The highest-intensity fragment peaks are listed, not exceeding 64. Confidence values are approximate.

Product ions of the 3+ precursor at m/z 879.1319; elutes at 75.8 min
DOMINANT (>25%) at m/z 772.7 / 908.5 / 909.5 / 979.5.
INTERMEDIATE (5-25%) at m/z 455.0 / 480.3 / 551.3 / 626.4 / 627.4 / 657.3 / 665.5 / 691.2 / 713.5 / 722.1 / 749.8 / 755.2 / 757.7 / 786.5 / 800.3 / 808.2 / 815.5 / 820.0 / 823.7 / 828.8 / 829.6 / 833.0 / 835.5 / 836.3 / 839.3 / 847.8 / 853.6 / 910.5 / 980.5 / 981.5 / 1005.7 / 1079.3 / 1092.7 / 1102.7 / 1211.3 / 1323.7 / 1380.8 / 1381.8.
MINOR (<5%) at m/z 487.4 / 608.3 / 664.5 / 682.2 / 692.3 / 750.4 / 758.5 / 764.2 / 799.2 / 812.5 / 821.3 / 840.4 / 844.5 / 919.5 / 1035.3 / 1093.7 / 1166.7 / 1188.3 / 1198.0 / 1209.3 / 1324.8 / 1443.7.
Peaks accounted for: y8 at 908.5; y8 isotope at 909.5; y9 at 979.5; b15^2 at 772.7; y8^2 at 455.0; y9 isotope at 980.5; b14^2 at 691.2; b6 at 626.4; y10 at 1092.7; b16^2 at 828.8; b16-H2O^2 at 820.0; y19^2 at 1005.7; y4 at 480.3; b14 at 1380.8; y5 at 551.3; b14 isotope at 1381.8; b6 isotope at 627.4; y23^2 at 1211.3; b13 at 1323.7; y6 at 664.5; y10 isotope at 1093.7; b13 isotope at 1324.8; b6-H2O at 608.3
Best hit: TLPSQVSSAPLELGYLAPFIAAM[+15.9949]SR
Est. probability: 0.99
PTMs: oxidation on M23; Bond coverage: 10 of 24; Residues whose order the peaks leave open: T1-L2, P3-V6, S7-L13, P18-F19, A22-R25

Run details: Sampled organism(s): Trypanosoma cruzi Dm28c. The study looks for protein interactors of the mRNA export factors TcSub2 and TceIF4AIII in Trypanosoma cruzi, to find new parts of the trypanosome mRNA maturation and export machinery. Each bait purification is paired with a wild-type control purification. Sample conditions: strain: Dm28c; genotype: wild type. Proteins were cut into peptides with trypsin. The instrument used was LTQ Orbitrap XL ETD. The fragment scans are low resolution (about ±0.5 m/z).